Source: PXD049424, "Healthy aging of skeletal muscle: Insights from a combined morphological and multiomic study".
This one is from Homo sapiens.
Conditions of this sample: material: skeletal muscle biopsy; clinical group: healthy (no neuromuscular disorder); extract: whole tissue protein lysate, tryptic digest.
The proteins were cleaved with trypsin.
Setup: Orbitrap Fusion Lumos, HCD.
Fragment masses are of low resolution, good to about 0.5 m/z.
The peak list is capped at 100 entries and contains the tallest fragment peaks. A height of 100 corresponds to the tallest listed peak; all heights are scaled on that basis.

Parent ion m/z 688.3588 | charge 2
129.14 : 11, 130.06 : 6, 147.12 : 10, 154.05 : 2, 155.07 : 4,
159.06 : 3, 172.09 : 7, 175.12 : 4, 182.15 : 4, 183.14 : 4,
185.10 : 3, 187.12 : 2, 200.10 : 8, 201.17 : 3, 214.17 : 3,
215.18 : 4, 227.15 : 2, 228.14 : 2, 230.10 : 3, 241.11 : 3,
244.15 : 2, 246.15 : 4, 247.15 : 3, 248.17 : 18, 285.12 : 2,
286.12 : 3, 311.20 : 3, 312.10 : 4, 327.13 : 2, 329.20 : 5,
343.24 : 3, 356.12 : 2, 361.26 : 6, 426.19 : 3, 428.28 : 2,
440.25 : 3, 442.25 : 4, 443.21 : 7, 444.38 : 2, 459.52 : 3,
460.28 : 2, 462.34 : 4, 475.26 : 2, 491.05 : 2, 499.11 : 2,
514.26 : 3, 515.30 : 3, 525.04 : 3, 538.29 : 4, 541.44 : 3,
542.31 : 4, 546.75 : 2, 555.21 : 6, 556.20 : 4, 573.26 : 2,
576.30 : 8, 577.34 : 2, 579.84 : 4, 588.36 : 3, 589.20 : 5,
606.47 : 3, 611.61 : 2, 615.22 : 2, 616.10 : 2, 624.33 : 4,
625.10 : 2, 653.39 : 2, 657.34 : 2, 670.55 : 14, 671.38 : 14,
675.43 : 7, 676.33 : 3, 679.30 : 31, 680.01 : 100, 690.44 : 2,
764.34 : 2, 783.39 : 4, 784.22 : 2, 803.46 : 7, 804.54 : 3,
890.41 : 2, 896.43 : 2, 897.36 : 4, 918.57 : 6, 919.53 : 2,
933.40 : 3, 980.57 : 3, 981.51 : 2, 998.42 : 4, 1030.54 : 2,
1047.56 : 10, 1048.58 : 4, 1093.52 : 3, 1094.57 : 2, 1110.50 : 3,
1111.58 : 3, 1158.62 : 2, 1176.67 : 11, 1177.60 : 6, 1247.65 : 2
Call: QAEEDKVNTLTK
P(correct): 99%
PTMs: none
Molecular formula: C57H98N16O23
Calculated monoisotopic mass: 1374.6991 Da
Matched intensity: 43%
Bonds covered: 11 of 11
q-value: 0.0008
Residues whose order the peaks leave open: none
Matched peaks:
- y1, 147.12
- y2, 248.17
- y3, 361.26
- y4, 462.34
- y5, 576.30
- y6, 675.43
- y7, 803.46
- y8, 918.57
- y9, 1047.56
- y10, 1176.67
- y11, 1247.65
- b2, 200.10
- b3, 329.20
- b5, 573.26
- y1-H2O, 129.14
- y3-H2O, 343.24
- y9-NH3, 1030.54
- y10-H2O, 1158.62
- b2-H2O, 182.15
- b2-NH3, 183.14
- b3-H2O, 311.20
- b3-NH3, 312.10
- b4-H2O, 440.25
- b5-H2O, 555.21
- b7-NH3, 783.39
- b8-H2O, 896.43
- b8-NH3, 897.36
- b9-NH3, 998.42
- b10-H2O, 1110.50
- b10-NH3, 1111.58
- a2, 172.09
- precursor-H2O^2, 679.30
- y5+i, 577.34
- y6+i, 676.33
- b7-NH3+i, 784.22
- y7+i, 804.54
- y8+i, 919.53
- y9+i, 1048.58
- y10+i, 1177.60